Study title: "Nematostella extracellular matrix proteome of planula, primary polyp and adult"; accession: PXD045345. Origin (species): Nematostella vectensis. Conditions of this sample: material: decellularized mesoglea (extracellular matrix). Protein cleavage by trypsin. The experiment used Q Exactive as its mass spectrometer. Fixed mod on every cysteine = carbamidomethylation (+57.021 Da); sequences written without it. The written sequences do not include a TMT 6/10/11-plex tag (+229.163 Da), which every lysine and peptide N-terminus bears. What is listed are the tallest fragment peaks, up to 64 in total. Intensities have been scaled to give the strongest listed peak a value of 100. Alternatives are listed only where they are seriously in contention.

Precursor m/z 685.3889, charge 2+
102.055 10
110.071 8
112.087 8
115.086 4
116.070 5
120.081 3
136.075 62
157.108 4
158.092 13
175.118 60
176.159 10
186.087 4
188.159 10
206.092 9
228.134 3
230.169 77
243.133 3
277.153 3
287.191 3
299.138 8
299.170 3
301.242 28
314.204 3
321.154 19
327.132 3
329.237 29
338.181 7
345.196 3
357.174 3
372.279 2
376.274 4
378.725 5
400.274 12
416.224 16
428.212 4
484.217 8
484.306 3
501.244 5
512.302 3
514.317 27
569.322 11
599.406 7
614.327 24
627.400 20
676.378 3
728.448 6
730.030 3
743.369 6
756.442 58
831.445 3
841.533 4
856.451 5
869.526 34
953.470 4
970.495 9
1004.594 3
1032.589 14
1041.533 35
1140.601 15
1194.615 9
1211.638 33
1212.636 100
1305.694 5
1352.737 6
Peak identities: {"102.055": "immonium E", "112.087": "immonium R-NH3", "136.075": "immonium Y", "157.108": "y1-H2O", "158.092": "y1-NH3", "175.118": "y1", "186.087": "int AN", "228.134": "int NI", "230.169": "cleaved tag", "243.133": "int IE", "277.153": "int LY", "299.138": "int YY-CO", "299.170": "int ANI", "301.242": "a1", "321.154": "y2-NH3", "327.132": "int YY", "329.237": "b1", "338.181": "y2", "357.174": "int NIE", "372.279": "a2", "400.274": "b2", "428.212": "int ANIE", "484.217": "y3-NH3", "501.244": "y3", "514.317": "b3", "599.406": "a4", "614.327": "y4", "627.400": "b4", "676.378": "parent-H2O(2+)", "728.448": "a5", "743.369": "y5", "756.442": "b5", "841.533": "a6", "856.451": "y6", "869.526": "b6", "953.470": "y7-NH3", "970.495": "y7", "1004.594": "a7", "1032.589": "b7", "1041.533": "y8"}
Top hit: VANIELYYR
Match probability: 99%
Modifications: only the fixed ones | Molecular formula: C61[13C]4H101N14[15N]O17 | Share of listed intensity explained: 70% | Bond coverage: 8 of 8 | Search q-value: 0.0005 | Observed mass: 1368.763 Da